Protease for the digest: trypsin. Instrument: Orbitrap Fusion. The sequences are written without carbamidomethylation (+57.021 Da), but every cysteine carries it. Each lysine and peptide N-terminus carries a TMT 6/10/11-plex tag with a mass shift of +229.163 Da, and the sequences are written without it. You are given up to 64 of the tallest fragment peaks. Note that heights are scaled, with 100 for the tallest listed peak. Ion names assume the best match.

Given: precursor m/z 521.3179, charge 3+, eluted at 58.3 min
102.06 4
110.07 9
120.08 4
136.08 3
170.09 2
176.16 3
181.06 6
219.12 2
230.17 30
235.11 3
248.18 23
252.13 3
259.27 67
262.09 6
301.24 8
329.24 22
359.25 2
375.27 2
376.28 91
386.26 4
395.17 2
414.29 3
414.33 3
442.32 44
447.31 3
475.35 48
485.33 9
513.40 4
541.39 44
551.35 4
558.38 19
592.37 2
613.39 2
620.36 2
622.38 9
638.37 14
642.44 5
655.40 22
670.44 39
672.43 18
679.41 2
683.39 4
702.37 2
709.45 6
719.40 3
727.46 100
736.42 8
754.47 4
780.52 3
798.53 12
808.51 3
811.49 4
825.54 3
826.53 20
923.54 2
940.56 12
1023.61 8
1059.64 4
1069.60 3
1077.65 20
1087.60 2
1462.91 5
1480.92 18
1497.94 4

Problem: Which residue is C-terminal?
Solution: K, lysine.

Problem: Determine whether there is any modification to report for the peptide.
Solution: Yes, this peptide has oxidation on M8.

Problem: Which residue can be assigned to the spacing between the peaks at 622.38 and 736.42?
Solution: Measured gap 114.04 versus residue mass 114.04: a match to asparagine (N).

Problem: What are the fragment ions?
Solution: 376.28 is y1+ | 475.35 is y2+ | 622.38 is y3+ | 736.42 is y4+ | 329.24 is b1+ | 442.32 is b2+ | 541.39 is b3+ | 670.44 is b4+ | 727.46 is b5+ | 826.53 is b6+ | 940.56 is b7+ | 1087.60 is b8+ | 359.25 is y1-NH3+ | 558.38 is y3-CH4SO+ | 672.43 is y4-CH4SO+ | 719.40 is y4-NH3+ | 709.45 is b5-H2O+ | 808.51 is b6-H2O+ | 923.54 is b7-NH3+ | 1023.61 is b8-CH4SO+ | 1069.60 is b8-H2O+ | 301.24 is a1+ | 414.33 is a2+ | 513.40 is a3+ | 642.44 is a4+ | 798.53 is a6+ | 262.09 is int. NM[+15.9949] | 102.06 is imm(E) | 230.17 is tag ion

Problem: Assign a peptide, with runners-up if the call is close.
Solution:
1) VLVEGVNM[+15.9949]VK, probability 0.99

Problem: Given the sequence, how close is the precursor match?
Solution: With a calculated m/z of 521.3178, the error comes to +0.2 ppm.

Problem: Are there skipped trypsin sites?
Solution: No missed cleavages.

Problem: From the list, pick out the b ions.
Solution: b1, b2, b3, b4, b5, b6, b7 and b8.